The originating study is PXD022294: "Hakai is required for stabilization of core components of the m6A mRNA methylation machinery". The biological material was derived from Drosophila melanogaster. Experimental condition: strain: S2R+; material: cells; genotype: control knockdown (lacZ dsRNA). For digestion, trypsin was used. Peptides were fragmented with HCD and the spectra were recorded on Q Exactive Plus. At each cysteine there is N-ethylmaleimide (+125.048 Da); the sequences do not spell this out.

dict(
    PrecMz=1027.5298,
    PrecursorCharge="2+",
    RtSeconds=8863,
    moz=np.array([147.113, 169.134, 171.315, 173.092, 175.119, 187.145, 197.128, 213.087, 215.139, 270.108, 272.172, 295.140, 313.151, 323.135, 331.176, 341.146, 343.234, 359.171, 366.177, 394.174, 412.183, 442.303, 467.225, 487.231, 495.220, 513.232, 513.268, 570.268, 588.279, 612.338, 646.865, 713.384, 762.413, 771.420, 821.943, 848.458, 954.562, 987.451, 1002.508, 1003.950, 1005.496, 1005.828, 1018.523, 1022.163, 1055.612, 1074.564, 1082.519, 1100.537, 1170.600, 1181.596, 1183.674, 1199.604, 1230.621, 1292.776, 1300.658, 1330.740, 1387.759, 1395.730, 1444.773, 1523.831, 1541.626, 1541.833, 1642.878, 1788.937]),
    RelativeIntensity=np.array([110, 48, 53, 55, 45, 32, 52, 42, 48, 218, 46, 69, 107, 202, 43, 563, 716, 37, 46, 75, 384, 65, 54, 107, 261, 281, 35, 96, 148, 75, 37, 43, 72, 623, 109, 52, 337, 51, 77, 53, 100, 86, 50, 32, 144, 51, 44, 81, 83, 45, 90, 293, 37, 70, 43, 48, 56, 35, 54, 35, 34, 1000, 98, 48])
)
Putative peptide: (+26)-EGGAATPGGFQTPSSGALVPVK
Certainty: 90%
Theoretical neutral mass: 2053.0480 Da
Error: -1.4 ppm
Intensity explained: 76%
Bonds covered: 14 of 21
Protein match: Cell division cycle 5, isoform A (Cdc5, Q9W0R0)
Protein's organism: Drosophila melanogaster
Order not fixed by the main ion series: E1-G2, P13-L18, P20-V21
Ions assigned: y1 = 147.11; y3 = 343.23; y4 = 442.30; y10 = 954.56; y11 = 1055.61; y12 = 1183.67; y13 = 1330.74; y14 = 1387.76; y15 = 1444.77; y16 = 1541.83; y16++ = 771.42; y17 = 1642.88; y17++ = 821.94; b2 = 213.09; b3 = 270.11; b4 = 341.15; b5 = 412.18; b6 = 513.23; y16-H2O = 1523.83; y16-H2O++ = 762.41; y18-H2O++ = 848.46; b4-H2O = 323.14; b5-H2O = 394.17; b6-H2O = 495.22; a4 = 313.15; precursor-H2O++ = 1018.52; internal VP-CO = 169.13; internal AT = 173.09; internal VP = 197.13; internal PGGF = 359.17; internal PGGFQ = 487.23; internal PSSGAL = 513.27; internal PGGFQT = 588.28